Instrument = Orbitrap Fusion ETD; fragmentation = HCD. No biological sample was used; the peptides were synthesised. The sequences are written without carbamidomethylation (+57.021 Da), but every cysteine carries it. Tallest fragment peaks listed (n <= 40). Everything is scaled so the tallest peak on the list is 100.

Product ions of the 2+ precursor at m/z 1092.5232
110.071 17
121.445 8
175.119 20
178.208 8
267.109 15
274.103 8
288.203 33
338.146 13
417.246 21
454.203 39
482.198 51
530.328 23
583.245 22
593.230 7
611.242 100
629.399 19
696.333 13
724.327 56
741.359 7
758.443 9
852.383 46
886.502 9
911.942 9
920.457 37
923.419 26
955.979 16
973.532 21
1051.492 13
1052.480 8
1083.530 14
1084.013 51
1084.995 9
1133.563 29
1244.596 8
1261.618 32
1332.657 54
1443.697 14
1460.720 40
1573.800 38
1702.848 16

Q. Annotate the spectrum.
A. [(110.071, "H immonium"), (175.119, "y1"), (267.109, "internal HE"), (274.103, "b3"), (288.203, "y2"), (338.146, "internal EAH"), (417.246, "y3"), (454.203, "a5"), (482.198, "b5"), (530.328, "y4"), (583.245, "a6"), (593.230, "b6-H2O"), (611.242, "b6"), (629.399, "y5"), (696.333, "a7"), (724.327, "b7"), (758.443, "y6"), (852.383, "b8"), (886.502, "y7"), (911.942, "y15-NH3(2+)"), (920.457, "y15(2+)"), (923.419, "b9"), (955.979, "y16(2+)"), (973.532, "y8"), (1051.492, "b10"), (1052.480, "b10 M+1"), (1083.530, "parent-H2O(2+)"), (1084.013, "parent-NH3(2+)"), (1133.563, "y9"), (1244.596, "y10-NH3"), (1261.618, "y10"), (1332.657, "y11"), (1443.697, "y12-NH3"), (1460.720, "y12"), (1573.800, "y13"), (1702.848, "y14")]

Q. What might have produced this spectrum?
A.
1) SGEAHELQAQCSQEVLELR (confidence 0.99)

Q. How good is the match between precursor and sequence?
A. The expected m/z is 1092.5211, making the error +1.9 ppm.

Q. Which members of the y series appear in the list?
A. y1, y2, y3, y4, y5, y6, y7, y8, y9, y10, y11, y12, y13, y14, y15 and y16.